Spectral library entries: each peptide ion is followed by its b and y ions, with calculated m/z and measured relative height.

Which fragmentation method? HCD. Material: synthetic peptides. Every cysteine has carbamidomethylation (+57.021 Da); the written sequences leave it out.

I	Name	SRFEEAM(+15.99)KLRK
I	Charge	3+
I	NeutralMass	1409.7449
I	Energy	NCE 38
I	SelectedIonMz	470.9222
147.11 = 5% y1
244.14 = 20% b2
260.63 = 4% b4++
272.70 = 7% y4++
303.21 = 12% y2
325.15 = 4% b5++
346.22 = 4% y5++
381.74 = 3% y6++
391.21 = 17% b3
416.30 = 90% y3
520.25 = 79% b4
544.39 = 52% y4
649.29 = 100% b5
691.43 = 4% y5
720.33 = 39% b6
762.47 = 2% y6
867.37 = 2% b7

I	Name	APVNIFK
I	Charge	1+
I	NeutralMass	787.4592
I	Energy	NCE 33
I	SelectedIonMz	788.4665
147.11 = 9% y1
169.10 = 23% b2
268.17 = 13% b3
294.18 = 37% y2
382.21 = 100% b4
407.27 = 14% y3
495.29 = 68% b5
521.31 = 41% y4
620.38 = 6% y5
642.36 = 16% b6
717.43 = 17% y6

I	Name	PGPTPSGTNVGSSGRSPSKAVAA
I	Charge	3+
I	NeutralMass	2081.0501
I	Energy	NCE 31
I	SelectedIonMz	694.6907
155.08 = 14% b2
252.13 = 4% b3
353.18 = 22% b4
443.76 = 3% y9++
472.27 = 3% y10++
515.79 = 4% y11++
559.30 = 6% y12++
587.81 = 9% y13++
637.35 = 8% y14++
744.89 = 4% y16++
773.40 = 12% y17++
809.38 = 10% b9
816.92 = 14% y18++
865.45 = 100% y19++
886.51 = 3% y9
908.45 = 5% b10
915.97 = 10% y20++
943.53 = 9% y10
964.50 = 7% y21++
965.47 = 4% b11
993.01 = 13% y22++
1030.56 = 5% y11
1052.50 = 4% b12
1117.60 = 5% y12
1174.62 = 18% y13

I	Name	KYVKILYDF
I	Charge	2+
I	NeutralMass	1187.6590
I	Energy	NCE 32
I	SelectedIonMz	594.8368
166.09 = 100% y1
281.11 = 98% y2
292.17 = 17% b2
391.23 = 48% b3
444.18 = 19% y3
454.78 = 5% b7++
512.30 = 33% b8++
519.33 = 21% b4
557.26 = 10% y4
632.41 = 36% b5
670.34 = 12% y5
745.50 = 38% b6
798.44 = 36% y6
897.51 = 55% y7
908.56 = 36% b7
1023.59 = 24% b8
1060.57 = 36% y8

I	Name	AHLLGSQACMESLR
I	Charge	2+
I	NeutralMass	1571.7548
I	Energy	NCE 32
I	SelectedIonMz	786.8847
175.12 = 12% y1
209.10 = 100% b2
288.20 = 2% y2
322.19 = 74% b3
375.24 = 6% y3
435.27 = 9% b4
492.29 = 3% b5
504.28 = 2% y4
635.32 = 4% y5
707.38 = 1% b7
751.37 = 10% y13++
795.35 = 6% y6
866.39 = 9% y7
994.44 = 7% y8
1081.48 = 12% y9
1138.50 = 56% y10
1251.58 = 50% y11
1364.67 = 40% y12

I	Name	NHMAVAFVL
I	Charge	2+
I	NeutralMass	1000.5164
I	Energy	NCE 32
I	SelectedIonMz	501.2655
132.10 = 25% y1
231.17 = 18% y2
252.11 = 17% b2
312.65 = 2% b6++
383.15 = 21% b3
454.19 = 27% b4
553.26 = 36% b5
624.29 = 100% b6
771.36 = 58% b7
870.43 = 6% b8